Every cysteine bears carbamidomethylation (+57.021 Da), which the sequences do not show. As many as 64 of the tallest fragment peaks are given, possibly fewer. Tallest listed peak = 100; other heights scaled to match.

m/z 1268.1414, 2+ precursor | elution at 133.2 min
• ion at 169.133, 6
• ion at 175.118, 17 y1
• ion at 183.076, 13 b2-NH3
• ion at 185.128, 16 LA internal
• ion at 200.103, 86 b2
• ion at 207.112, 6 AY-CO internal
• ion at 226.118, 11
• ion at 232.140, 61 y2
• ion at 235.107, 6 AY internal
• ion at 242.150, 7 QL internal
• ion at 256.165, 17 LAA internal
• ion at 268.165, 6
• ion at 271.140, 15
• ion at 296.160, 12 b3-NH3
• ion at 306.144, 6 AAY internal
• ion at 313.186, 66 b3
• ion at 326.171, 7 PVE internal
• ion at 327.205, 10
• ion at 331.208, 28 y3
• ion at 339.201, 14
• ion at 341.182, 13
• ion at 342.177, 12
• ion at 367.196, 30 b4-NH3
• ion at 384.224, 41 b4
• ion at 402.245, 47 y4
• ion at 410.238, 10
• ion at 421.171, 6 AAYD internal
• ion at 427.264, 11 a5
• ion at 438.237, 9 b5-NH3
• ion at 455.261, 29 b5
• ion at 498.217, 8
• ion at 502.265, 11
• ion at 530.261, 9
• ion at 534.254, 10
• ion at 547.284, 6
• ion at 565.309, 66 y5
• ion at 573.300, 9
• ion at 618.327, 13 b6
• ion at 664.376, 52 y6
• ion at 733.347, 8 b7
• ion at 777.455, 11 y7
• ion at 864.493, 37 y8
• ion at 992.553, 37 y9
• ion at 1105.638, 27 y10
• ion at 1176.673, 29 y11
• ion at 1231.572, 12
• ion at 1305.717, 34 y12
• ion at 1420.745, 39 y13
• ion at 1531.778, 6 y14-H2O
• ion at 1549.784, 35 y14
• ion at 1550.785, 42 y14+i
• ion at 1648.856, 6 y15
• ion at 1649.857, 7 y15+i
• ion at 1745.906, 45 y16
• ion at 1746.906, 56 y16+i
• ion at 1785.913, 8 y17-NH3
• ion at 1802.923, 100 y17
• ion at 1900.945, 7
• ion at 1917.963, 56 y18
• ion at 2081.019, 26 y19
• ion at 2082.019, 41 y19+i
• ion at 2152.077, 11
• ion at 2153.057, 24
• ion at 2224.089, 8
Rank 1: AQLAAYDGPVEDEALQSIVYAVGR
Match confidence: secure
PTMs: none
Molecular formula: C112H175N29O38
Precursor error: +1.2 ppm
Intensity explained: 86%
Bond coverage: 22 of 23
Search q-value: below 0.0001
Protein: Lysine--tRNA ligase (lysS, Q5LW87)
Residues: 474-497
Neutral mass: 2534.268 Da
Residues the ladder does not order: A1-Q2

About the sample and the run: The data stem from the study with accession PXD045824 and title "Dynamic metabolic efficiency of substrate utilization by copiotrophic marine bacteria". Species in the dataset: Alteromonas macleodii and Ruegeria pomeroyi DSS-3. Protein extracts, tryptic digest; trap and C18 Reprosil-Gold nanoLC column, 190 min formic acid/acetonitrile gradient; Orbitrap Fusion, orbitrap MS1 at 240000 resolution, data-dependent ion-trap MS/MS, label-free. Recorded for this sample: strain: DSS-3; material: cells; medium: glucose + acetate. Digestion protease: trypsin. Run on Orbitrap Fusion.